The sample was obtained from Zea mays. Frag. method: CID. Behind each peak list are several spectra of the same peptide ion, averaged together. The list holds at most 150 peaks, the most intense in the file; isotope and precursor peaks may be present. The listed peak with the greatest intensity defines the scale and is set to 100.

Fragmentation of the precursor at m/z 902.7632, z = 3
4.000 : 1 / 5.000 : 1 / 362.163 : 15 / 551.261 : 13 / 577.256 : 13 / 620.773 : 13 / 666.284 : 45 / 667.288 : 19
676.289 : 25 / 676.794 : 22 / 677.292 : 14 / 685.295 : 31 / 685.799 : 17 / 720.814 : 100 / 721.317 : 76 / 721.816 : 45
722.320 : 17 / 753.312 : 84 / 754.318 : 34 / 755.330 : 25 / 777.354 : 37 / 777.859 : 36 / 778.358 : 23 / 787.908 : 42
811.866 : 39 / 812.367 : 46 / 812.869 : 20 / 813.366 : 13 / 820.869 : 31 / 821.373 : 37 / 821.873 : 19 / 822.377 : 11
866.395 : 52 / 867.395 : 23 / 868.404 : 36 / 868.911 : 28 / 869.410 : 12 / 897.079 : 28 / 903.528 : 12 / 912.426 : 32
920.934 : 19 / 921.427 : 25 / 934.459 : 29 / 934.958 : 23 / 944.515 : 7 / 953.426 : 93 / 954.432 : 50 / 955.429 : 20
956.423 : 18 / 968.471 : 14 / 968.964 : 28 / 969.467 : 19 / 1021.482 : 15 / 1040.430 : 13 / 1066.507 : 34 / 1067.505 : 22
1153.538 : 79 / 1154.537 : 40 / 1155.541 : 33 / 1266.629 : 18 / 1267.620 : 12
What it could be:
- MVSSPHSENALSEAISLSLSDWSMK (prob. 99%)
Modified residues: none
Molecular formula: C115H184N30O41S2
Monoisotopic mass: 2705.2677 Da
Explained intensity: 82%
Order not fixed by the main ion series: M1-A10, W22-K25
Explained peaks: 551.261 y4 | 666.284 y5 | 753.312 y6 | 866.395 y7 | 953.426 y8 | 1066.507 y9 | 1266.629 y11 | 1040.430 b10 | 577.256 b11^2+ | 620.773 b12^2+ | 685.295 b13^2+ | 720.814 b14^2+ | 777.354 b15^2+ | 820.869 b16^2+ | 920.934 b18^2+ | 676.289 b13-H2O^2+ | 811.866 b16-H2O^2+ | 868.404 b17-H2O^2+ | 968.471 b19-H2O^2+ | 968.964 b19-NH3^2+ | 897.079 precursor-NH3^3+ | 667.288 y5 isotope | 676.794 b13-H2O^2+ isotope | 677.292 b13-H2O^2+ 2nd isotope | 685.799 b13^2+ isotope | 721.317 b14^2+ isotope | 721.816 b14^2+ 2nd isotope | 722.320 b14^2+ 3rd isotope | 754.318 y6 isotope | 755.330 y6 2nd isotope | 777.859 b15^2+ isotope | 778.358 b15^2+ 2nd isotope | 812.367 b16-H2O^2+ isotope | 812.869 b16-H2O^2+ 2nd isotope | 813.366 b16-H2O^2+ 3rd isotope | 821.373 b16^2+ isotope | 821.873 b16^2+ 2nd isotope | 822.377 b16^2+ 3rd isotope | 867.395 y7 isotope | 868.911 b17-H2O^2+ isotope | 869.410 b17-H2O^2+ 2nd isotope | 921.427 b18^2+ isotope | 954.432 y8 isotope | 955.429 y8 2nd isotope | 956.423 y8 3rd isotope | 969.467 b19-NH3^2+ isotope | 1067.505 y9 isotope | 1267.620 y11 isotope